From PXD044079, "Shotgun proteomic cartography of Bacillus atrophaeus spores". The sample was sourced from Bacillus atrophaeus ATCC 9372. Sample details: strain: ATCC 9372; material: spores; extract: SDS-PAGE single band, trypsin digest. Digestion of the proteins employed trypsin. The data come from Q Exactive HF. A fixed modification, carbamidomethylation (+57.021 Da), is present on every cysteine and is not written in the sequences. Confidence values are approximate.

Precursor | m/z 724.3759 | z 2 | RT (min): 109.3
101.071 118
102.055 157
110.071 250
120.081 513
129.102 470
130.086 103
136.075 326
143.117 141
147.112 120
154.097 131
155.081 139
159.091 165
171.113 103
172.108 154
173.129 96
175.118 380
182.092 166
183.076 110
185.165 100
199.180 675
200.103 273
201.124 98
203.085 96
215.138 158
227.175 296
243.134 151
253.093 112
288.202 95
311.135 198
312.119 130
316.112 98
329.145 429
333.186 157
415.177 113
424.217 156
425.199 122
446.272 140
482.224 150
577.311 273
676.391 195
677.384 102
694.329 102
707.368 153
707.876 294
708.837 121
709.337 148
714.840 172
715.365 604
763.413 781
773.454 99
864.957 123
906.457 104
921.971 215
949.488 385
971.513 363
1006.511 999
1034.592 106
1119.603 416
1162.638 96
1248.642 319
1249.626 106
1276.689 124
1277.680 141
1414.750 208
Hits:
1. QAELGWSVMLTGR: 0.90
Mass error: +5.7 ppm | Intensity explained: 52% | Bonds covered: 9 of 12 | From protein: Short chain dehydrogenase (BATR1942_04800, A0ABN3Z8U5) | Protein's organism: Bacillus atrophaeus | Residues whose order the peaks leave open: Q1-A2, S7-V8, T11-G12
Peak identities:
m/z 101.071: a1
m/z 102.055: immonium E
m/z 143.117: LG-CO internal
m/z 159.091: immonium W
m/z 171.113: LG internal
m/z 172.108: a2
m/z 175.118: y1
m/z 182.092: b2-H2O
m/z 183.076: b2-NH3
m/z 200.103: b2
m/z 215.138: LT internal
m/z 243.134: EL internal
m/z 311.135: b3-H2O
m/z 312.119: b3-NH3
m/z 329.145: b3
m/z 333.186: y3
m/z 424.217: b4-H2O
m/z 425.199: b4-NH3
m/z 446.272: y4
m/z 482.224: b5-NH3
m/z 577.311: y5
m/z 715.365: p-H2O^2+
m/z 763.413: y7
m/z 949.488: y8
m/z 1006.511: y9
m/z 1119.603: y10
m/z 1248.642: y11